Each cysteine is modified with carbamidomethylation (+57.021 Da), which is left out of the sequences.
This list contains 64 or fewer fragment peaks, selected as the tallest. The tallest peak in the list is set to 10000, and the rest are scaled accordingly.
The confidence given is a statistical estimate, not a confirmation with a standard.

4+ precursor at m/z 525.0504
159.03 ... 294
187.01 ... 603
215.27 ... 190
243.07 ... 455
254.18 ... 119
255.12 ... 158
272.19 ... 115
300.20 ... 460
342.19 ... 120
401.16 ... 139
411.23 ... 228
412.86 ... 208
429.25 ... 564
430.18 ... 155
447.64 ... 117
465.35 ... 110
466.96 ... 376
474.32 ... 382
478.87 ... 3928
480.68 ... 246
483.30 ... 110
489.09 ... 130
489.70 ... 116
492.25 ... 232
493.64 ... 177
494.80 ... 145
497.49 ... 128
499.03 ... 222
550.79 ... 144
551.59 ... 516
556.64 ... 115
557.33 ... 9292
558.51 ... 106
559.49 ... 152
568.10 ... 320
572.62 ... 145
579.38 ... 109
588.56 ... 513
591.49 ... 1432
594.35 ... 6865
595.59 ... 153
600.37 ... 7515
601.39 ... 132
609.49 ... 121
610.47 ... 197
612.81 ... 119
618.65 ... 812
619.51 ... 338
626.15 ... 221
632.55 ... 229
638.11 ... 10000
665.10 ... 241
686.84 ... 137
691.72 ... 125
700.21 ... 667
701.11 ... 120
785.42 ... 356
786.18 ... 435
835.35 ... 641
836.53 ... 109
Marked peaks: 568.10 y9(2+), 700.21 y11(2+) +YT, 835.35 y14(2+) +VGN, 557.33 y14(3+), 600.37 y15(3+) +E, 638.11 y16(3+) +L, 187.01 b2 +DA, 300.20 b3 +L, 429.25 b4 +E, 411.23 b4-18, 159.03 a2, 618.65 y10(2+) or b16(3+), 430.18 b4 iso1
Rank 1: DALEVGNYTIKLNHRKIL (90%)
Modifications: none | Elemental formula: C94H157N27O27 | Precursor error: -0.8 ppm | Cleavages seen: 5 of 17 | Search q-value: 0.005 | Neutral mass: 2096.172 Da | Residues whose order the peaks leave open: D1-A2, V5-N7, Y8-T9, I10-L18

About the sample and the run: The sample derives from Schizosaccharomyces pombe OY26. Cells lysed in RIPA with protease inhibitors, short in-gel run on 4-12% Bis-Tris gel, reduction/alkylation, in-gel digestion (AspN or GluC, 16 h), C18 StageTip desalting; nanoLC C18 110 min gradient, Orbitrap Elite, top-20 CID in ion trap. Enzyme used for proteolysis: Asp-N. Instrument: LTQ Orbitrap Elite; fragmentation: CID. Low-resolution MS/MS; allow 0.5 m/z on fragment masses.